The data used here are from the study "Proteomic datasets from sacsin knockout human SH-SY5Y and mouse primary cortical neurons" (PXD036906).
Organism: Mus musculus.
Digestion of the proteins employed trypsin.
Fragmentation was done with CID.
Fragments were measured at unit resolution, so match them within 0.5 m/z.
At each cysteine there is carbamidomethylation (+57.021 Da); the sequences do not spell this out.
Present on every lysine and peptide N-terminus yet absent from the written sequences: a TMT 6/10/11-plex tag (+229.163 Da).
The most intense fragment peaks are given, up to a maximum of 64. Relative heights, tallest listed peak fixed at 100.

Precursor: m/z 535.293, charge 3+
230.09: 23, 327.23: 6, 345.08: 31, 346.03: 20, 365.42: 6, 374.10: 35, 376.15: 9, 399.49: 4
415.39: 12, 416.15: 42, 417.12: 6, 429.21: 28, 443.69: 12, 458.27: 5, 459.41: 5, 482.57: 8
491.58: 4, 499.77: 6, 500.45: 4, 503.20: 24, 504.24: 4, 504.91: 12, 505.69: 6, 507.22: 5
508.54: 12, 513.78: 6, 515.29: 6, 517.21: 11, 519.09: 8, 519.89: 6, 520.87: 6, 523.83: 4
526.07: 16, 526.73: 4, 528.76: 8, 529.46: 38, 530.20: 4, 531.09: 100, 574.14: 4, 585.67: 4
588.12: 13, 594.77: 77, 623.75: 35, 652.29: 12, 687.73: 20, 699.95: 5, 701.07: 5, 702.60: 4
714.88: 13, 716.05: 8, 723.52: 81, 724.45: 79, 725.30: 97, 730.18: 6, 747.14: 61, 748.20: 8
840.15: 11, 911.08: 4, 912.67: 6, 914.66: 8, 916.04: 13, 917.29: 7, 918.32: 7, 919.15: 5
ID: ADDGLRPNCK (95%)
Elemental formula: C61[13C]8H116N18[15N]2O21S; Calculated mass: 1602.8554 Da; Intensity explained: 41%; Cleavages seen: 6 of 9; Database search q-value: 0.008; Protein: A-type voltage-gated potassium channel KCND3 (Kcnd3, Q9Z0V1); Protein positions: 597-606; Protein's organism: Mus musculus; Neutral mass: 1602.857 Da; Order taken from the database: L5-R6, P7-C9
What each peak is:
230.09: 23 none, 327.23: 6 none, 345.08: 31 none, 346.03: 20 none, 365.42: 6 none, 374.10: 35 y4++, 376.15: 9 y1, 399.49: 4 none
415.39: 12 none, 416.15: 42 b2, 417.12: 6 b2 13C, 429.21: 28 b6++, 443.69: 12 none, 458.27: 5 none, 459.41: 5 none, 482.57: 8 none
491.58: 4 none, 499.77: 6 none, 500.45: 4 none, 503.20: 24 a3, 504.24: 4 none, 504.91: 12 none, 505.69: 6 none, 507.22: 5 none
508.54: 12 y6++, 513.78: 6 none, 515.29: 6 none, 517.21: 11 none, 519.09: 8 none, 519.89: 6 none, 520.87: 6 none, 523.83: 4 none
526.07: 16 none, 526.73: 4 none, 528.76: 8 none, 529.46: 38 prec-H2O+++, 530.20: 4 none, 531.09: 100 b3, 574.14: 4 none, 585.67: 4 none
588.12: 13 b4, 594.77: 77 y8++, 623.75: 35 none, 652.29: 12 y9++, 687.73: 20 none, 699.95: 5 none, 701.07: 5 none, 702.60: 4 none
714.88: 13 none, 716.05: 8 none, 723.52: 81 none, 724.45: 79 none, 725.30: 97 none, 730.18: 6 none, 747.14: 61 y4, 748.20: 8 y4 13C
840.15: 11 none, 911.08: 4 none, 912.67: 6 none, 914.66: 8 none, 916.04: 13 none, 917.29: 7 none, 918.32: 7 none, 919.15: 5 none